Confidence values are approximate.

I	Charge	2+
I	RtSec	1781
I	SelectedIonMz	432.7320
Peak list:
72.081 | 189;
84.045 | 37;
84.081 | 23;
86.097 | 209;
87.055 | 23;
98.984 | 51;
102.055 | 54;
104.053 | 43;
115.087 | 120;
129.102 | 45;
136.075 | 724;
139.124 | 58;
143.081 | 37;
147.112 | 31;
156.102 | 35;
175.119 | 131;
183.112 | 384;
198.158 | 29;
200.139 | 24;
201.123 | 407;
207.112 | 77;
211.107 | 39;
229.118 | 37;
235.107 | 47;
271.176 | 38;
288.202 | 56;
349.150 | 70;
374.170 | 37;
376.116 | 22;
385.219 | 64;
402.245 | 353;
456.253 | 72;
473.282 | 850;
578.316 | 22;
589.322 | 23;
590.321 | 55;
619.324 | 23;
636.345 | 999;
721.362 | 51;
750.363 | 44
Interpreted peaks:
y1+ +R: 175.119
y2+ +I: 288.202
y3+ +N: 402.245
y4+ +A: 473.282
y5+ +Y: 636.345
b2+ +EV: 229.118
y2-NH3+: 271.176
y3-NH3+: 385.219
y4-NH3+: 456.253
y5-NH3+: 619.324
b2-H2O+: 211.107
b3-H2O+: 374.170
a1+: 102.055
a2+: 201.123
internal-YA-CO: 207.112
internal-YA: 235.107
internal-YAN: 349.150
imm. V: 72.081
imm. E-H2O: 84.045
imm. L/I: 86.097
imm. N: 87.055
imm. Y: 136.075
Rank 1: EVYANIR, very high
Modifications: none
Calculated mass: 863.4501 Da
Precursor error: -0.8 ppm
Matched intensity: 81%
Cleavages seen: 5 of 6
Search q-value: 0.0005
Neutral mass: 863.449 Da
Residues whose order the peaks leave open: E1-V2

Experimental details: Sample species: Schistosoma mansoni. Sample details: material: esophageal fragment of adult worm; time: adult, 45 days after mouse infection. The sample was digested using trypsin. For these measurements the instrument was Q Exactive HF.